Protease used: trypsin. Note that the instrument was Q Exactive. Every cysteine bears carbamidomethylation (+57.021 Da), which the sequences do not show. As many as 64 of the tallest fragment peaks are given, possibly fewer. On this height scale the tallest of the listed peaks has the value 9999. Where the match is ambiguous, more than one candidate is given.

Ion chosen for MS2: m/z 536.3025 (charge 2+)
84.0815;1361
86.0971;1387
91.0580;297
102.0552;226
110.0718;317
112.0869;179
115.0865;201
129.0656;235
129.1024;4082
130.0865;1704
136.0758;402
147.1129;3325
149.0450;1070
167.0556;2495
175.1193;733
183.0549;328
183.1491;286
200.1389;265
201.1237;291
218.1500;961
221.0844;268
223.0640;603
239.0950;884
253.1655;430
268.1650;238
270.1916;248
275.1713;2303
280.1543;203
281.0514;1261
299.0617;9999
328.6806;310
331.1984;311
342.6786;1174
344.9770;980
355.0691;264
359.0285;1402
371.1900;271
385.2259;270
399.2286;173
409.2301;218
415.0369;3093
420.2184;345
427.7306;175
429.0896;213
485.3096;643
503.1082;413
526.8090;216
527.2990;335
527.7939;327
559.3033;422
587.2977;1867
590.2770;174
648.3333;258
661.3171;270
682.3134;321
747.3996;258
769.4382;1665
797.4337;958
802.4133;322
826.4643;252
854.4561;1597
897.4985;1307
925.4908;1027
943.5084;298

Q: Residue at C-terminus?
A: Lysine (K).

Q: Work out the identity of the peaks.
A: 129.10 (y1-H2O) | 147.11 (y1) | 275.17 (y3) | 587.30 (b5) | 130.09 (y1-NH3) | 769.44 (a7) | 854.46 (b8) | 86.10 (immonium L/I) | 84.08 (immonium K-NH3) | 897.50 (a9) | 342.68 (b6++) | 925.49 (b9) | 218.15 (y2) | 797.43 (b7) | 485.31 (y5) | 253.17 (b2-NH3) | 559.30 (a5) | 527.30 (precursor-H2O++) | 527.79 (precursor-NH3++) | 802.41 (y8) | 201.12 (y2-NH3) | 200.14 (y2-H2O) | 826.46 (a8) | 270.19 (b2) | 268.17 (internal PIG) | 102.06 (immonium E) | 112.09 (immonium R-NH3) | 427.73 (b8++)

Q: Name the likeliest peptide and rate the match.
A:
  LREGMPIGAK (0.99)

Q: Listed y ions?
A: y1, y2, y3, y5 and y8.

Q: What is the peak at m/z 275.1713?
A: The m/z 275.1713 peak is y3, meaning the last 3 residues (GAK), charge 1+.

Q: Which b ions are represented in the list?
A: b2, b5, b6, b7, b8 and b9.